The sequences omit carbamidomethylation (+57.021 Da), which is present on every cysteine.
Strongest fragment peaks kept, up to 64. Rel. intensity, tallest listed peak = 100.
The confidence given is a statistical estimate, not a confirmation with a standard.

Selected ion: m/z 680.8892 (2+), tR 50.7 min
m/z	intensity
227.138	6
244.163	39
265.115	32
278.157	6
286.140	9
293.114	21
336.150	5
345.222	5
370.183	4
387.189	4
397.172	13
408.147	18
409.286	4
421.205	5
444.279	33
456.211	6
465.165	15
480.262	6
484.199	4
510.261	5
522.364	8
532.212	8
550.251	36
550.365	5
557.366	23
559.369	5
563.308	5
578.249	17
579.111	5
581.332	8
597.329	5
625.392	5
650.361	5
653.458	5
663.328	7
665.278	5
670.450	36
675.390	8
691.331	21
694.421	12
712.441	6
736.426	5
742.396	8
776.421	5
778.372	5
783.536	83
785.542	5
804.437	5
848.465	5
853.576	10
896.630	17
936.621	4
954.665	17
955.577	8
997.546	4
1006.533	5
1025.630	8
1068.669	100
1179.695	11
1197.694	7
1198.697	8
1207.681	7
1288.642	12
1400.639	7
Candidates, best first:
- YEN(deam)GILLLSIPK 99%
Mods: deamidation on N3
Chemical formula: C64H105N13O19
Calculated mass: 1359.7650 Da
Precursor mass error: -0.8 ppm
From protein: Heat shock protein Hsp20 (Fjoh_4413, A5FBJ9)
Organism: Flavobacterium johnsoniae
Neutral mass: 1359.764 Da
Stretches of unproven order: S9-I10, P11-K12
Fragment ions:
m/z 1068.67: y10
m/z 783.54: y7
m/z 244.16: y2
m/z 550.25: a5
m/z 670.45: y6
m/z 444.28: y4
m/z 265.12: a2
m/z 557.37: y5
m/z 691.33: b6
m/z 293.11: b2
m/z 408.15: b3
m/z 578.25: b5
m/z 896.63: y8
m/z 465.17: b4
m/z 1179.70: y11-H2O
m/z 286.14: int N(deam)GI
m/z 1198.70: y11 M+1
m/z 1197.69: y11
m/z 227.14: y2-NH3
m/z 936.62: y9-NH3

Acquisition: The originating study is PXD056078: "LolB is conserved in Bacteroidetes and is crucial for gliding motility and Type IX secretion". The sample analysed here came from Flavobacterium johnsoniae. Proteolysis was carried out with trypsin. The instrument was timsTOF Pro.